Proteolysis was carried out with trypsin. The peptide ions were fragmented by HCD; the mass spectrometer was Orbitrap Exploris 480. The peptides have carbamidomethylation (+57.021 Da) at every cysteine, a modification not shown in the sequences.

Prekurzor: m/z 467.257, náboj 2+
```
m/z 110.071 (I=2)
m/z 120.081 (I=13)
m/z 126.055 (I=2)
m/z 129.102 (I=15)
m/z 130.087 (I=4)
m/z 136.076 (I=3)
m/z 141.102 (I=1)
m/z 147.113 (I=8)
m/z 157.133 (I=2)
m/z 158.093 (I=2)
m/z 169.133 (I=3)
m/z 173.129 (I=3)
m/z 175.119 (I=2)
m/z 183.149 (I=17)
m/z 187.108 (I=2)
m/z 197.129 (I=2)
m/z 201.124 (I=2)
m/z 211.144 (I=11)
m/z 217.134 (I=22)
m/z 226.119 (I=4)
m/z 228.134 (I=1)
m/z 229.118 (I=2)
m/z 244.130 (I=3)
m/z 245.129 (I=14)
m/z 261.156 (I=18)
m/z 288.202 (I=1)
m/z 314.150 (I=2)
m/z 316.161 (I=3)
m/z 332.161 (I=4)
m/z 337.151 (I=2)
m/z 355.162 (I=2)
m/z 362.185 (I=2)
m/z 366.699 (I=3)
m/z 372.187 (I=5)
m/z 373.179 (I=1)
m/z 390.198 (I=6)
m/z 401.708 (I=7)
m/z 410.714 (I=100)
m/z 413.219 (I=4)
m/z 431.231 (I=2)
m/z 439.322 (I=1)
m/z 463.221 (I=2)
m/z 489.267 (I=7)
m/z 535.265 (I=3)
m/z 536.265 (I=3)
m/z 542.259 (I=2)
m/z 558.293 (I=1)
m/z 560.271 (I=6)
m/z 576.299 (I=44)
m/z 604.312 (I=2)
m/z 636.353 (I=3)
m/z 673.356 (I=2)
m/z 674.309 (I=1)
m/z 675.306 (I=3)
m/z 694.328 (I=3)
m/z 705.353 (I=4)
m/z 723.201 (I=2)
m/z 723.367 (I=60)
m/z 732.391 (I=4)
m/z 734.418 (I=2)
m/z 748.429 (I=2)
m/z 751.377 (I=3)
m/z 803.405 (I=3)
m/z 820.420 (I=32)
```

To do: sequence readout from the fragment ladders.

The precursor at m/z 467.257, charge 2+, has a neutral mass of 932.499 Da.

The y-ion series, read from the C-terminus, with a start of 19.018 (water plus a proton):
y1 147.113: +128.095 = K
y2 261.156: +114.043 = N
y3 390.198: +129.042 = E
y4 489.267: +99.069 = V
y5 576.299: +87.032 = S
y6 723.367: +147.068 = F
y7 820.420: +97.053 = P
The last y ion falls 113.09 short of MH+, which corresponds to L/I

b series, N-terminal residue first, counted from a proton (1.007):
b2 211.144: +210.137 = a gap, perhaps L/I + P
b? 673.356: +462.212 = an unread stretch
Step from the final b ion to the whole peptide (MH+ - H2O): 242.14 = a gap, perhaps E + L/I, or K + N

Peptide: LPFSVENK | calculated mass: 932.497 Da. The steps do not tell L from I, so the letters chosen there are not shown by the ladders.

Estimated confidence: very high, 99%
Peak annotations: 410.714 [y7++] | 723.367 [y6] | 576.299 [y5] | 820.420 [y7] | 217.134 [int(PF-CO)] | 261.156 [y2] | 183.149 [a2] | 129.102 [y1-H2O] | 245.129 [int(PF)] | 120.081 [imm F] | 211.144 [b2] | 147.113 [y1] | 401.708 [y7-H2O++] | 489.267 [y4] | 390.198 [y3] | 560.271 [int(PFSVE)] | 372.187 [y3-H2O] | 705.353 [y6-H2O] | 332.161 [int(PFS)] | 130.087 [y1-NH3] | 244.130 [y2-NH3] | 314.150 [int(PFS-H2O)] | 431.231 [int(PFSV)] | 362.185 [y6++] | 463.221 [int(FSVE)] | 187.108 [int(SV)] | 229.118 [int(VE)] | 201.124 [int(VE-CO)] | 673.356 [b6] | 558.293 [y5-H2O]